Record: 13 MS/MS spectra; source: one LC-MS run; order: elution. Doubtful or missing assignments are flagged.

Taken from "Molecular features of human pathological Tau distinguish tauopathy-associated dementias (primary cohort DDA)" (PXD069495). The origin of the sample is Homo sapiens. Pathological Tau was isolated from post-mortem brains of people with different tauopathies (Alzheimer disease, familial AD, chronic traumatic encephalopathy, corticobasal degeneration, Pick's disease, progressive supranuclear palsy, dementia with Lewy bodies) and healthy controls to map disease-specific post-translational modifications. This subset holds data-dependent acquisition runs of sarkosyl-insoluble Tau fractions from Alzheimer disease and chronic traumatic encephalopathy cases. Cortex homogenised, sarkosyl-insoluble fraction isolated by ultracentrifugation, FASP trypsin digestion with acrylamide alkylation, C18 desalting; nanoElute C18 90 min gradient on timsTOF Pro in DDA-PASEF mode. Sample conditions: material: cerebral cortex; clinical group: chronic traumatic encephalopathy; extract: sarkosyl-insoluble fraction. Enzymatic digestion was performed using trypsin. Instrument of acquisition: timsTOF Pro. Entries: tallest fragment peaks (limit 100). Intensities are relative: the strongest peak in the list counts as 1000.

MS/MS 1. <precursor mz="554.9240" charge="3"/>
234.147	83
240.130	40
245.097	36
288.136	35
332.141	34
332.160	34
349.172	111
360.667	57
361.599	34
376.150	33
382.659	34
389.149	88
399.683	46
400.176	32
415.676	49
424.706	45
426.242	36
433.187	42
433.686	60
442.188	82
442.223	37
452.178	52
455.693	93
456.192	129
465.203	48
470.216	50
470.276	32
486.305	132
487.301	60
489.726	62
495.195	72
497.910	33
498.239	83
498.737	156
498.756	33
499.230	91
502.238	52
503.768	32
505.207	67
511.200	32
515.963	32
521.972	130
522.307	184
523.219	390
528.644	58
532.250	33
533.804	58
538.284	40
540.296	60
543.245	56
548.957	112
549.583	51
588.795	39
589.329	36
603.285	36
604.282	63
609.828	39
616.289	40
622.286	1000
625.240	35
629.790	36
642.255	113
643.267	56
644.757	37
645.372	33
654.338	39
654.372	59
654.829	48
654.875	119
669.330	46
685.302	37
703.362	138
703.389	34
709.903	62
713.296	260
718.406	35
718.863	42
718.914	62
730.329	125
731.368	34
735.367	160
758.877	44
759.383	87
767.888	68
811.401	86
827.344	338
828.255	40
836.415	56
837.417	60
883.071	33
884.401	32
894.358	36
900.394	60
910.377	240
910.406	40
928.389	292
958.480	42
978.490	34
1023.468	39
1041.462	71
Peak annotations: y(2) = 234.15; y(3) = 349.17; y(4) = 523.22; y(5) = 622.29; y(6) = 735.37; y(7) = 836.42; b(4) = 470.22; b(6) = 642.26; b(7) = 713.30; b(8) = 827.34; b(9) = 928.39; b(10) = 1041.46; y(3)-NH3 = 332.14; y(4)-H2O = 505.21; y(5)-H2O = 604.28; y(9)-H2O^2+ = 502.24; b(2)-NH3 = 245.10; b(6)-NH3 = 625.24; b(9)-H2O = 910.38; b(9)-H2O^2+ = 455.69; b(9)-NH3^2+ = 456.19; b(10)-H2O = 1023.47; a(7) = 685.30; a(9) = 900.39; int(VC(+71.04)N(+0.98)) = 389.15; y(7) 13C = 837.42
Suggested sequence: FNAHGDANTIVC(+71.04)N(+0.98)SK
Match confidence: 98%
Mods: propionamide on C12 and deamidation on N13 | Error: +2.0 ppm | Observed mass: 1661.750 Da | Order taken from the database: F1-H4, G5-D6, S14-K15

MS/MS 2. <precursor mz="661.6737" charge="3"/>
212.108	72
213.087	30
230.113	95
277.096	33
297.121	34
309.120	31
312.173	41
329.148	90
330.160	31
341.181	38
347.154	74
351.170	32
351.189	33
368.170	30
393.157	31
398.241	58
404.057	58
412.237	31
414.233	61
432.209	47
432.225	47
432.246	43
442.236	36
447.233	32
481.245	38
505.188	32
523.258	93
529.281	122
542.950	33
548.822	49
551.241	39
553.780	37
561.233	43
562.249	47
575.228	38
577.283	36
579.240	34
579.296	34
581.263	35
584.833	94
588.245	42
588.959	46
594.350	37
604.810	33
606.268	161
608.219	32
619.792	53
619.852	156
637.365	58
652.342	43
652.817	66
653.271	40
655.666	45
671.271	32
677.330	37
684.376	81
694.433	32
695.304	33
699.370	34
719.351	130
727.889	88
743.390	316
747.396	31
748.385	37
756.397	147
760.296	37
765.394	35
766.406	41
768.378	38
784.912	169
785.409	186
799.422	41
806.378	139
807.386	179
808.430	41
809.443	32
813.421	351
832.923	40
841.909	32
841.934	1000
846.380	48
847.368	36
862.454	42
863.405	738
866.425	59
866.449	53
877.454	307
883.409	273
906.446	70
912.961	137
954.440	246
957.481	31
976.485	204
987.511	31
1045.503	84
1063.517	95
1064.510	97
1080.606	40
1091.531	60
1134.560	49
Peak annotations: y(10)^2+ = 548.82; y(12)^2+ = 619.85; y(13)^2+ = 684.38; y(14)^2+ = 727.89; y(15)^2+ = 756.40; y(16)^2+ = 784.91; y(17)^2+ = 813.42; y(18)^2+ = 841.93; y(19)^2+ = 877.45; y(20)^2+ = 912.96; b(3) = 230.11; y(6)-NH3 = 694.43; y(15)-H2O^2+ = 747.40; y(18)-H2O^2+ = 832.92; precursor-H2O^3+ = 655.67; int(AEQ) = 329.15; y(16)^2+ 13C = 785.41
Suggested sequence: ASAAGGGGSEAAGAEQALVRPR
Match confidence: 90%
Mods: none | Error: +3.2 ppm | Observed mass: 1981.999 Da | Cleavage: one end was not made by the enzyme | Order taken from the database: A1-S2, G13-R22

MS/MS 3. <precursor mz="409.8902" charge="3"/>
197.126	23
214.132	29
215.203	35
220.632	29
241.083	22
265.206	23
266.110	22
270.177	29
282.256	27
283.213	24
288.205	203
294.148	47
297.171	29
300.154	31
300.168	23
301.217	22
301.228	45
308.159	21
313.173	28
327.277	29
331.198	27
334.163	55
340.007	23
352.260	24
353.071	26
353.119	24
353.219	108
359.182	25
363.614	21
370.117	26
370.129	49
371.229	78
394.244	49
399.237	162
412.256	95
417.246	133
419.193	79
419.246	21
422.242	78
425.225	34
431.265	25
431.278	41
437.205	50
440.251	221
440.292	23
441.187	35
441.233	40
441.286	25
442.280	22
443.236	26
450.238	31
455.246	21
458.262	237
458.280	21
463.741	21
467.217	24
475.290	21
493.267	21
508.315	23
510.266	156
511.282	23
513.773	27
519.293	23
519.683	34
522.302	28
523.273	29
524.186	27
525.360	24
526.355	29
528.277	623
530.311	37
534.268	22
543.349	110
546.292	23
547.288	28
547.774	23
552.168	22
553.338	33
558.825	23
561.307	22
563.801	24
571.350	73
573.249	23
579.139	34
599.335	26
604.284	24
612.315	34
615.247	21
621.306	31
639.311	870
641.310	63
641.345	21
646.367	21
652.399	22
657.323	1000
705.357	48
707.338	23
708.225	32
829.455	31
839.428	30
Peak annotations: no assignments
Suggested sequence: not identified
Observed mass: 1226.649 Da

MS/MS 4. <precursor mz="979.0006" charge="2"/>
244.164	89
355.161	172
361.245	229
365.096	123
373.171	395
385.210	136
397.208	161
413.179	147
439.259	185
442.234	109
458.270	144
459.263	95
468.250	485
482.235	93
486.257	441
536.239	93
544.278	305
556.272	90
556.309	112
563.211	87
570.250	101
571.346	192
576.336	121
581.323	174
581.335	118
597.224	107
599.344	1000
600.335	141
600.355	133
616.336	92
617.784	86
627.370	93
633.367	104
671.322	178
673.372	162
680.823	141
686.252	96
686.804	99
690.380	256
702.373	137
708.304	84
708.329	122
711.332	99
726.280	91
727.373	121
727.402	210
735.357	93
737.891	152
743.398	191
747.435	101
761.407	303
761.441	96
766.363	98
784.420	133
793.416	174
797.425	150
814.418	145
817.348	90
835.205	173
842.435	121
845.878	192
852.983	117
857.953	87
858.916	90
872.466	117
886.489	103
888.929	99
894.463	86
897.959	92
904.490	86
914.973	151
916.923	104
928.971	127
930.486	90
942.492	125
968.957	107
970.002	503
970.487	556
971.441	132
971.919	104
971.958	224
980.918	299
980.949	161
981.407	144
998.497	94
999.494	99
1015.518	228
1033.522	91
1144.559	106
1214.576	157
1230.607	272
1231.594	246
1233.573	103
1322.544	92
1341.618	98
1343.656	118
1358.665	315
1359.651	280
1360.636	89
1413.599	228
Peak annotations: y(3) = 361.25; y(5) = 576.34; y(6) = 633.37; y(7) = 690.38; y(8) = 761.41; y(11) = 1015.52; y(13) = 1230.61; y(14) = 1358.67; b(4) = 373.17; b(5) = 486.26; b(6) = 599.34; b(7) = 727.40; b(9) = 942.49; y(6)-NH3 = 616.34; y(8)-H2O = 743.40; y(11)-NH3 = 998.50; y(14)-NH3^2+ = 671.32; y(15)-H2O^2+ = 727.37; y(16)-NH3^2+ = 784.42; b(4)-H2O = 355.16; b(5)-H2O = 468.25; b(6)-H2O = 581.34; a(6) = 571.35; precursor-H2O^2+ = 970.00; precursor-NH3^2+ = 970.49; int(AAEL) = 385.21; y(11)-NH3 13C = 999.49
Suggested sequence: TAAELLQSQGS(-18.01)QAGGSQTLK
Match confidence: 50%
Other possibilities: TAAELLQS(-18.01)QGSQAGGSQTLK (confidence 35%)
Localization is not certain.
Observed mass: 1955.987 Da

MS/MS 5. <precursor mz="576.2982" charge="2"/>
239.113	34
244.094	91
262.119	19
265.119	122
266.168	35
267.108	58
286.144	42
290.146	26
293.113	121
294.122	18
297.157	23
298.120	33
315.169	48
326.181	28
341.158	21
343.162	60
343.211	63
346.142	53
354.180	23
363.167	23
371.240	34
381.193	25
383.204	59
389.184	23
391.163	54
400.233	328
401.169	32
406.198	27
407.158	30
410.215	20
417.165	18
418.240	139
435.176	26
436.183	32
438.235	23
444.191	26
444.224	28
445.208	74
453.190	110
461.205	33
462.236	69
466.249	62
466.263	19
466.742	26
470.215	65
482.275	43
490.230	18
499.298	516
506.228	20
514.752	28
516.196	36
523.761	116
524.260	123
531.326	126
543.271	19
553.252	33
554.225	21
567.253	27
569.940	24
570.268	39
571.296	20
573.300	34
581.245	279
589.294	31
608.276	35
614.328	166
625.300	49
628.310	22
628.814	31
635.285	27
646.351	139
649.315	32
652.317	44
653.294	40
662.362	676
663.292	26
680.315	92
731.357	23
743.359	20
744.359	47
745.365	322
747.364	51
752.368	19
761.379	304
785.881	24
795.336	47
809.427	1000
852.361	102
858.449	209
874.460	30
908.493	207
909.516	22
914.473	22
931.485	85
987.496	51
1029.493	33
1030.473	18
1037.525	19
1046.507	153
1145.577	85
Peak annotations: y(3) = 343.21; y(4) = 400.23; y(5) = 499.30; y(6) = 662.36; y(7) = 809.43; y(8) = 908.49; y(9) = 1037.53; b(3) = 244.09; b(4) = 343.16; b(5) = 490.23; b(6) = 653.29; b(7) = 752.37; y(3)-NH3 = 326.18; y(4)-NH3 = 383.20; y(5)-NH3 = 482.28; b(6)-H2O = 635.29; a(4) = 315.17; a(5) = 462.24; a(6) = 625.30
Suggested sequence: GGEVFYVGPAR
Match confidence: 99%
Mods: none | Error: +4.1 ppm | Observed mass: 1150.582 Da | Cleavage: one end was not made by the enzyme | Order taken from the database: P9-R11

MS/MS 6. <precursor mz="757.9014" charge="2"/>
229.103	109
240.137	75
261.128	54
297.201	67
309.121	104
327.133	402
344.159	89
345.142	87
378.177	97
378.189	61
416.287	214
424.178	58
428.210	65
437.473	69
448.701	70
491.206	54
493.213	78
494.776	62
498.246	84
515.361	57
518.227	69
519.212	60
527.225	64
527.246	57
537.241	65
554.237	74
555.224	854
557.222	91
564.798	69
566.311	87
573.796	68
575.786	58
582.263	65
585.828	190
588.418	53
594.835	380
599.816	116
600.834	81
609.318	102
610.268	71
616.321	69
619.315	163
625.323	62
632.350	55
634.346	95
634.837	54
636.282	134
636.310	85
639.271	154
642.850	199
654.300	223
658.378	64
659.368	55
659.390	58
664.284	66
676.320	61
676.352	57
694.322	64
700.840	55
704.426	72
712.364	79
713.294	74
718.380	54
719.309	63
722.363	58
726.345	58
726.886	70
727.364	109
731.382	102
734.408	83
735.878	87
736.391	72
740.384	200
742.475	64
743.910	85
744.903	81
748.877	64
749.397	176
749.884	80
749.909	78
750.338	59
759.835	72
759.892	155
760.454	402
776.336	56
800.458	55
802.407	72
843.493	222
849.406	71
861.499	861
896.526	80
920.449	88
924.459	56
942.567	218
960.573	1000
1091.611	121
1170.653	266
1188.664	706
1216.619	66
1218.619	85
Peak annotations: y(4) = 416.29; y(5) = 515.36; y(8) = 760.45; y(9) = 861.50; y(10) = 960.57; y(11) = 1091.61; y(12) = 1188.66; y(12)^2+ = 594.84; b(3) = 327.13; b(4) = 424.18; b(5) = 555.22; b(6) = 654.30; y(9)-H2O = 843.49; y(10)-H2O = 942.57; y(12)-H2O = 1170.65; y(12)-H2O^2+ = 585.83; y(13)-H2O^2+ = 634.35; y(13)-NH3^2+ = 634.84; b(3)-H2O = 309.12; b(6)-H2O = 636.28; a(5) = 527.23
Suggested sequence: TQN(-17.03)PMVTGTSVLGVK
Match confidence: 45%
Other possibilities: TQ(-17.03)NPMVTGTSVLGVK (confidence 25%)
Localization is not certain.
Observed mass: 1513.788 Da

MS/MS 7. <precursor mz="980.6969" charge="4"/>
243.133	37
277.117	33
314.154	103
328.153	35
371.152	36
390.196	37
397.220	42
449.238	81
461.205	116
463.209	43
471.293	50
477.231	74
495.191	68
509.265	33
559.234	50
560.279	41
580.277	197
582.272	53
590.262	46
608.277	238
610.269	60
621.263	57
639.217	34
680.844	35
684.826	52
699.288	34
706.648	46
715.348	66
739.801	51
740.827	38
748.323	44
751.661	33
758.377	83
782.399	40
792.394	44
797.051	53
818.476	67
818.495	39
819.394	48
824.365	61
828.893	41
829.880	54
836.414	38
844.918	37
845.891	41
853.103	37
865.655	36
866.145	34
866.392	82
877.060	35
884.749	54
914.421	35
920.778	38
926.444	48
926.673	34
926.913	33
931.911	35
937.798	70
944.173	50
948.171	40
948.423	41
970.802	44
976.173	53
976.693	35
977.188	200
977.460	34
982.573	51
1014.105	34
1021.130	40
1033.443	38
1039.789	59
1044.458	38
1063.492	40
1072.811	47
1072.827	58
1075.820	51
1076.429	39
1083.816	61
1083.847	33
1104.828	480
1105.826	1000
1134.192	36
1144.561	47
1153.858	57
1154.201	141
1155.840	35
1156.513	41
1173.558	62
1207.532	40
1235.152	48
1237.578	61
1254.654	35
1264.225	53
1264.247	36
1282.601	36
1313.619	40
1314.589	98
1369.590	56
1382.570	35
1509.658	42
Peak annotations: y(5) = 748.32; y(12)^2+ = 739.80; y(22)^2+ = 1207.53; y(31)^3+ = 1104.83; y(32)^3+ = 1153.86; b(4) = 461.21; b(5) = 608.28; b(26)^2+ = 1313.62; b(29)^3+ = 970.80; b(3)-H2O = 314.15; b(5)-H2O = 590.26; a(5) = 580.28; precursor-H2O^4+ = 976.17; y(32)^3+ 13C = 1154.20
Suggested sequence: MSLEFPTGDSTQPN(+0.98)GGLSHTGTPKPSGVQM(+15.99)DQPC(+71.04)C(+71.04)R
Match confidence: 15%
Other possibilities: MSLEFPTGDSTQPNGGLSHTGTPKPSGVQM(+15.99)DQPC(+71.04)C(+71.04)R picked at isotope +1 (confidence 15%)
The extra dalton could be deamidation or an isotope peak.
Observed mass: 3918.758 Da

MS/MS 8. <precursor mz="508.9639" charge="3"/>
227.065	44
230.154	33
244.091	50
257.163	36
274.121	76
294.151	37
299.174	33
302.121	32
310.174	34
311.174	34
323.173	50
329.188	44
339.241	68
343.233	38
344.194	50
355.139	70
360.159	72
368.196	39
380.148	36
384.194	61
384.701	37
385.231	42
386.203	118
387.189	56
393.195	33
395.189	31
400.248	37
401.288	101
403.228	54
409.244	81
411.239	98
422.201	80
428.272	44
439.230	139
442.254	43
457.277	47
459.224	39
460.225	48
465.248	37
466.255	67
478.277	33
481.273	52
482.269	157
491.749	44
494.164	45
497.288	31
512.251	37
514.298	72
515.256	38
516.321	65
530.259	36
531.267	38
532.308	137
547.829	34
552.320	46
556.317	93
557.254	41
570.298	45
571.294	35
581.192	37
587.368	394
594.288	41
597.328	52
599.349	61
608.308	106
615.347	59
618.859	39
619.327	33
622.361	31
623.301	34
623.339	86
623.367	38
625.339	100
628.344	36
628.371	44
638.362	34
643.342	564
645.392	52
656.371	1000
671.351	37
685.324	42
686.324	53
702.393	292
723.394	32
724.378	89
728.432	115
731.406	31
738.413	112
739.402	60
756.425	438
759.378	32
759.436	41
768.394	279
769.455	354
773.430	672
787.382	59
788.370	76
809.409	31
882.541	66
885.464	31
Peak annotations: y(4) = 403.23; y(5) = 516.32; y(6) = 599.35; y(7) = 656.37; y(8) = 769.46; y(8)^2+ = 385.23; y(9) = 882.54; b(2) = 257.16; b(3) = 344.19; b(4) = 457.28; b(5) = 514.30; b(6) = 643.34; b(7) = 756.43; b(12)^2+ = 618.86; y(4)-NH3 = 386.20; y(7)-H2O = 638.36; y(10)-H2O^2+ = 497.29; b(6)-H2O = 625.34; b(7)-H2O = 738.41; b(7)-NH3 = 739.40; a(6) = 615.35; a(7) = 728.43; int(T(-18.01)LN) = 311.17; int(GT(-18.01)LN) = 368.20; int(SLGE) = 387.19
Suggested sequence: KQSLGELIGT(-18.01)LNAAK
Match confidence: 90%
Mods: dehydration on T10 | Error: +1.8 ppm | Observed mass: 1523.870 Da | Order taken from the database: K1-Q2, A13-K15

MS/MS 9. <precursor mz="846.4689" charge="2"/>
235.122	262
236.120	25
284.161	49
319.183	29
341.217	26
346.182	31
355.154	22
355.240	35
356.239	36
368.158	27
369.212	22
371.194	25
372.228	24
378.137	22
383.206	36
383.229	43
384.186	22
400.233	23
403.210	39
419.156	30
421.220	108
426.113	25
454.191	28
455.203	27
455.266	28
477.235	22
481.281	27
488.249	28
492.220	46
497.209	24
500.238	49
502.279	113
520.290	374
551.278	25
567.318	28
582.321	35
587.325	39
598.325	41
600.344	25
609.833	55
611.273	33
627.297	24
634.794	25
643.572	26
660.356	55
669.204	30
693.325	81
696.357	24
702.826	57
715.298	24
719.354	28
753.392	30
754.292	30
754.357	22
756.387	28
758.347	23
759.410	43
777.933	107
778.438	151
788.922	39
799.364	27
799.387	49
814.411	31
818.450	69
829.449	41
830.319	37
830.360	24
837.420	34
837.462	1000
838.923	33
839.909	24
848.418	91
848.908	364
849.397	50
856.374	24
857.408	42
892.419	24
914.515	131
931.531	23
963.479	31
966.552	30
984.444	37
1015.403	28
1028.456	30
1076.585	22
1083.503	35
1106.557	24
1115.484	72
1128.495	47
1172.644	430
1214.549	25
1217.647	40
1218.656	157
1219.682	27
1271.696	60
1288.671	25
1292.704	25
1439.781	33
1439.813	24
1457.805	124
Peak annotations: y(3) = 400.23; y(5) = 600.34; y(7) = 818.45; y(8) = 931.53; y(11) = 1172.64; y(12) = 1271.70; y(14) = 1457.81; y(15)^2+ = 777.93; b(2) = 235.12; b(4) = 421.22; b(5) = 520.29; b(13) = 1292.70; b(15)^2+ = 759.41; y(3)-NH3 = 383.21; y(8)-NH3 = 914.52; y(14)-H2O = 1439.81; b(4)-H2O = 403.21; b(5)-H2O = 502.28; precursor-H2O^2+ = 837.46; int(PSV) = 284.16; int(PSVV) = 383.23; y(15)^2+ 13C = 778.44
Suggested sequence: HPSVVPGSIAFSLPQR
Match confidence: 99%
Mods: none | Error: +4.6 ppm | Observed mass: 1690.923 Da | Cleavage: one end was not made by the enzyme | Order taken from the database: S3-V4, P6-S8, A10-F11, S12-L13, P14-Q15

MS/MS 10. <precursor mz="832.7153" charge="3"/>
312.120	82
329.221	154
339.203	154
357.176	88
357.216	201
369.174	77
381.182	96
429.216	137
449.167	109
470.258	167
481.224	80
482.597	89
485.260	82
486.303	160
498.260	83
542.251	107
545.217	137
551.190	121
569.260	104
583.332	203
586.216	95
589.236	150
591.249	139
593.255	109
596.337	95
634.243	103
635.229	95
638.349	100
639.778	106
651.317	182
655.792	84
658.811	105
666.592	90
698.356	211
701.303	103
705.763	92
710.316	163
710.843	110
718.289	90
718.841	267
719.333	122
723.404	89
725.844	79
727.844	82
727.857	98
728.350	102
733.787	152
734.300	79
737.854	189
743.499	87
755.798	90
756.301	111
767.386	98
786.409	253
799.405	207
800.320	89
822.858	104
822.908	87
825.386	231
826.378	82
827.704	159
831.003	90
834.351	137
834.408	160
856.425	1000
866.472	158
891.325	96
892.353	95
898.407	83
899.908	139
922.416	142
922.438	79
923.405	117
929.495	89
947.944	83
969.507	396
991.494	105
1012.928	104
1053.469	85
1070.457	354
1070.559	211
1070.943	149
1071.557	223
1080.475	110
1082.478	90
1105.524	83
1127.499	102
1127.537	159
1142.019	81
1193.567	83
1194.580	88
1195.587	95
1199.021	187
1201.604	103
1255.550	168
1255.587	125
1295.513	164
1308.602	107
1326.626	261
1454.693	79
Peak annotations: y(5) = 583.33; y(6) = 698.36; y(7) = 799.41; y(8) = 856.43; y(9) = 969.51; y(9)^2+ = 485.26; y(10) = 1070.56; y(11) = 1201.60; y(12)^2+ = 658.81; y(14)^2+ = 737.85; y(16)^2+ = 898.41; y(18)^2+ = 1012.93; y(19)^2+ = 1070.46; y(22)^2+ = 1199.02; b(4) = 357.22; b(7) = 701.30; b(12) = 1295.51; b(4)-H2O = 339.20; b(6)-NH3 = 569.26; int(TDMT) = 449.17; int(NDFC(+71.04)) = 551.19; y(10) 13C = 1071.56
Suggested sequence: VGSIDNDFC(+71.04)GTDMTIGTDSALHR
Match confidence: 99%
Mods: propionamide on C9 | Error: +7.4 ppm | Observed mass: 2495.124 Da | Cleavage: one end was not made by the enzyme | Order taken from the database: G2-I4, N6-D7, F8-C9, G10-T11, S19-R23

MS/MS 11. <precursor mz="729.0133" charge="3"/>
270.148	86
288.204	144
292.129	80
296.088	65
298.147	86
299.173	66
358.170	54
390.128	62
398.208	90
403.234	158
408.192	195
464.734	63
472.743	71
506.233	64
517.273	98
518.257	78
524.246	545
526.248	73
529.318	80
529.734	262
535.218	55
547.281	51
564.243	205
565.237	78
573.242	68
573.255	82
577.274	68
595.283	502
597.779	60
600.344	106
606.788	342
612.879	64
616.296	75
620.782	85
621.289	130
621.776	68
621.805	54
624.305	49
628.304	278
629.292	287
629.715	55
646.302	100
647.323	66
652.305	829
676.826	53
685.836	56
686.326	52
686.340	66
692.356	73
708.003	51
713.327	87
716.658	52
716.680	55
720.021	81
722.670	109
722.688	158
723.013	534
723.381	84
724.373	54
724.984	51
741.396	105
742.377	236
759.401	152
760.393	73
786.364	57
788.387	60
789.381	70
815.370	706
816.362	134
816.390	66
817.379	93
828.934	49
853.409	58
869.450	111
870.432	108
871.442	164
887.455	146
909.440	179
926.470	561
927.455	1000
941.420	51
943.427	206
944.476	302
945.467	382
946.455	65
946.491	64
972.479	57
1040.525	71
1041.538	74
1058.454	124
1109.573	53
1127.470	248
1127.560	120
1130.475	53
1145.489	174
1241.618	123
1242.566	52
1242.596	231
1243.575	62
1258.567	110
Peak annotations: no assignments
Suggested sequence: unknown
Observed mass: 2184.018 Da

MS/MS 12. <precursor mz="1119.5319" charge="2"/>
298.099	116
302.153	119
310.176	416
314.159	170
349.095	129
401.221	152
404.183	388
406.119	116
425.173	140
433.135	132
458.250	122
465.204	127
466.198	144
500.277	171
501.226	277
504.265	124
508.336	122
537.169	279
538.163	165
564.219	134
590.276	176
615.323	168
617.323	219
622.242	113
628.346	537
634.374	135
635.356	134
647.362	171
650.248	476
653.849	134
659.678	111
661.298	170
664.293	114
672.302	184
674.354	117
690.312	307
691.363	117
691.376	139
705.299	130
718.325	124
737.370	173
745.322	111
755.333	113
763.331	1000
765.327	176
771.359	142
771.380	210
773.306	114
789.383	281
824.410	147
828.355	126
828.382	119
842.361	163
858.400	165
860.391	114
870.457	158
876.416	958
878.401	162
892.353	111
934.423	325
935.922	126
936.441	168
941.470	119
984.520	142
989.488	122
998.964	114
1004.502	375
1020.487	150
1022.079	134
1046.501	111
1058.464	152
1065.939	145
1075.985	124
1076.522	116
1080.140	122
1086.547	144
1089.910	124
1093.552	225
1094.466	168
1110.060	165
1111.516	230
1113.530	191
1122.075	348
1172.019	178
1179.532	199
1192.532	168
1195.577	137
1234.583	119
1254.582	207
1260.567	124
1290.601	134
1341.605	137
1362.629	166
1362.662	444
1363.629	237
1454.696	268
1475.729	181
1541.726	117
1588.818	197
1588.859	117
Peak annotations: y(2) = 310.18; y(6) = 691.38; y(10) = 1192.53; y(12) = 1362.66; y(13) = 1475.73; y(14) = 1588.82; b(3) = 406.12; b(4) = 537.17; b(5) = 650.25; b(6) = 763.33; b(7) = 876.42; b(9) = 1046.50; b(11) = 1290.60; y(5)-NH3 = 617.32; y(6)-NH3 = 674.35; b(6)-H2O = 745.32; b(7)-H2O = 858.40
Suggested sequence: GC(+71.04)C(+71.04)MILIGIDEEQGPQVYK
Match confidence: 99%
Mods: propionamide on C2 and propionamide on C3 | Error: -1.7 ppm | Observed mass: 2237.049 Da | Cleavage: one end was not made by the enzyme | Order taken from the database: G1-C3, G8-I9, D10-E11, E12-Q13, G14-V17, Y18-K19

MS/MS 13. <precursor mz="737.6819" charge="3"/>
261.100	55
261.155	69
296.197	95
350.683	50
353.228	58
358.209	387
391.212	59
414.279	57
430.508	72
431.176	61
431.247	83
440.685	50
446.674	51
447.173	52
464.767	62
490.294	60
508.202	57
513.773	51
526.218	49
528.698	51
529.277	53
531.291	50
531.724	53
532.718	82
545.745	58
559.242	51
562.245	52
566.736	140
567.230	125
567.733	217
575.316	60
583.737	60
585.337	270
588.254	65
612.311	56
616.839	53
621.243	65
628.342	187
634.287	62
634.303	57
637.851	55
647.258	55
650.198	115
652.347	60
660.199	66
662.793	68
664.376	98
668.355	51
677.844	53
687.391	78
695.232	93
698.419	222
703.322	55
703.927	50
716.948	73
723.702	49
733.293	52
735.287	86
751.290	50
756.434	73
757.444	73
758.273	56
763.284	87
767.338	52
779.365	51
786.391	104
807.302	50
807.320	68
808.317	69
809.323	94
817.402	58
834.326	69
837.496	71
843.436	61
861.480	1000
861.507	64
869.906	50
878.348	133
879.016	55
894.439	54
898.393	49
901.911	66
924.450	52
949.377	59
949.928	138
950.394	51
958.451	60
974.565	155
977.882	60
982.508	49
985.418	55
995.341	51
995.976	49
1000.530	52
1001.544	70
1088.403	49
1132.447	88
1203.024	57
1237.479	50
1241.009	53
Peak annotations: y(2) = 261.16; y(3) = 358.21; y(5) = 585.34; y(6) = 698.42; y(7) = 861.48; y(7)^2+ = 431.25; y(8) = 974.57; b(7) = 807.30; b(8) = 878.35; b(9) = 949.38; b(11) = 1237.48; b(3)-H2O = 296.20
Suggested sequence: LTVPDDIAANC(+71.04)IYLNIPNK and an iron(III) ion in place of three protons (+52.911 Da), position not fixed by the fragments
Match confidence: 90%
Observed mass: 2210.024 Da